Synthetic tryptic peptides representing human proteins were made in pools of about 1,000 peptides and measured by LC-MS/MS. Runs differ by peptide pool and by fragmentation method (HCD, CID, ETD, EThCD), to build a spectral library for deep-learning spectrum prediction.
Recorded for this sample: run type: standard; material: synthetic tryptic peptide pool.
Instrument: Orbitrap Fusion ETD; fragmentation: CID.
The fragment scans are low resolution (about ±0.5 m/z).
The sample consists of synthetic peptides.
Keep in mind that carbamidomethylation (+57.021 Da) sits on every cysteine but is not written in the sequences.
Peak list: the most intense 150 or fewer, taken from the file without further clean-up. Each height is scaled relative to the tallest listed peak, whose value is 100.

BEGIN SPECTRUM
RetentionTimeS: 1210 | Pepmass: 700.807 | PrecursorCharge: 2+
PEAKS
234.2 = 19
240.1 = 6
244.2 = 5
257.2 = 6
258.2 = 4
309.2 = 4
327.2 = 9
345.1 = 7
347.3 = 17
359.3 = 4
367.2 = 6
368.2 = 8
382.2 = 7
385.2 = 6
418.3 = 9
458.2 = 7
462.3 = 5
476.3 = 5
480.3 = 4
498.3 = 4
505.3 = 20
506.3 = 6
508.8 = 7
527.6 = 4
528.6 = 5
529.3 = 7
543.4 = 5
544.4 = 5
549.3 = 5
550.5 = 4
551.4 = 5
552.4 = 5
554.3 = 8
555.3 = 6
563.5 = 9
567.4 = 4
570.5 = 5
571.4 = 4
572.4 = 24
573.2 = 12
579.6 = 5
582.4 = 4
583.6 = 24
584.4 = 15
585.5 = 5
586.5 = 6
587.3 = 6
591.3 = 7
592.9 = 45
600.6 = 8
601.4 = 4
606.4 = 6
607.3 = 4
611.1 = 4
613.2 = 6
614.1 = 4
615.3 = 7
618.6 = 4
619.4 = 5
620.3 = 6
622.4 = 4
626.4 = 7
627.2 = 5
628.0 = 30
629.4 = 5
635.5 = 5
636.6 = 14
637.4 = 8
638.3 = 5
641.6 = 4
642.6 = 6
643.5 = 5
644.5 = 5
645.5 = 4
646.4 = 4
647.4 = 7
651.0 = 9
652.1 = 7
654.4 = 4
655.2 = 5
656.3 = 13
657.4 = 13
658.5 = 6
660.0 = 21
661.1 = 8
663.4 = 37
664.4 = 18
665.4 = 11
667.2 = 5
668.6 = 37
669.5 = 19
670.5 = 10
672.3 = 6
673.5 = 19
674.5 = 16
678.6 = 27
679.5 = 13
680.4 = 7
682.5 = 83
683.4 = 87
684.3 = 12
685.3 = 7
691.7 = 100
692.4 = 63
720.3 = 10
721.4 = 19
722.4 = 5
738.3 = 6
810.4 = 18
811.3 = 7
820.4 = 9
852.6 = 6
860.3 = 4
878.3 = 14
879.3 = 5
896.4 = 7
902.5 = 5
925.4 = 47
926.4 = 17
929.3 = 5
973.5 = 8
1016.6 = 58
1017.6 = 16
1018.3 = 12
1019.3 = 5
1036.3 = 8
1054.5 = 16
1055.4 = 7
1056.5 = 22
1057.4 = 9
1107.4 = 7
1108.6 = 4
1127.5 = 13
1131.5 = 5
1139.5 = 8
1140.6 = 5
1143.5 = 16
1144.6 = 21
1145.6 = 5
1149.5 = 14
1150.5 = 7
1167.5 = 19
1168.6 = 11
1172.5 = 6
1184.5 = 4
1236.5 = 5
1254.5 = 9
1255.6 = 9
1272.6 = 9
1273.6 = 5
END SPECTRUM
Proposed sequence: EQSMDM[Oxidation]GTSALSK - 99%
PTMs: oxidation on M6; Calculated monoisotopic mass: 1399.5959 Da; Matched intensity: 31%; Bond coverage: 11 of 12; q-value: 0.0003; Neutral mass: 1399.599 Da; Specificity: one end was not made by the enzyme
Annotated peaks:
- p-H2O²⁺, 691.7
- y9, 925.4
- y7, 663.4
- y11²⁺, 572.4
- y10, 1056.5
- y5, 505.3
- y2, 234.2
- b11, 1167.5
- y8, 810.4
- y7 isotope, 664.4
- y3, 347.3
- y9 isotope, 926.4
- y11, 1143.5
- b10, 1054.5
- b8-H2O, 878.3
- b11-H2O, 1149.5
- b11 isotope, 1168.6
- b6-H2O, 720.3
- b3-H2O, 327.2
- b12, 1254.5
- y10 isotope, 1057.4
- y4, 418.3
- b10-H2O, 1036.3
- b5, 591.3
- b4-H2O, 458.2
- b10 isotope, 1055.4
- b3, 345.1
- y8 isotope, 811.3
- b8, 896.4
- y6, 606.4
- b2-H2O, 240.1
- y5 isotope, 506.3
- b6, 738.3
- b4, 476.3
- b12-H2O, 1236.5